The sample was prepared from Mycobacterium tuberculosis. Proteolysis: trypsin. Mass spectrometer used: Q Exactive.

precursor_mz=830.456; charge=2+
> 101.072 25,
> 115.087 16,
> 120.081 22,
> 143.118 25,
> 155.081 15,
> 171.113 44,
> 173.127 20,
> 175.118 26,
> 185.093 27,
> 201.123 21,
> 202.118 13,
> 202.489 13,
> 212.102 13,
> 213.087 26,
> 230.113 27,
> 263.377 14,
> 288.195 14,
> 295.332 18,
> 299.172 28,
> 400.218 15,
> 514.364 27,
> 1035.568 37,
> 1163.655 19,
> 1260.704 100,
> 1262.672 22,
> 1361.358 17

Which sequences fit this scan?
AVQTPQGFTTDLLLR (99%)

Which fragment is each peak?
ion	m/z
y(1)	175.118
y(4)	514.364
y(9)	1035.568
y(10)	1163.655
y(11)	1260.704
b(2)	171.113
b(3)	299.172
b(4)	400.218
a(2)	143.118
int QT-CO	202.118
int QT-H2O	212.102
int QT	230.113
Q immonium	101.072
F immonium	120.081

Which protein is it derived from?
2-C-methyl-D-erythritol 4-phosphate cytidylyltransferase (ispD, P9WKG9), residues 162 to 176.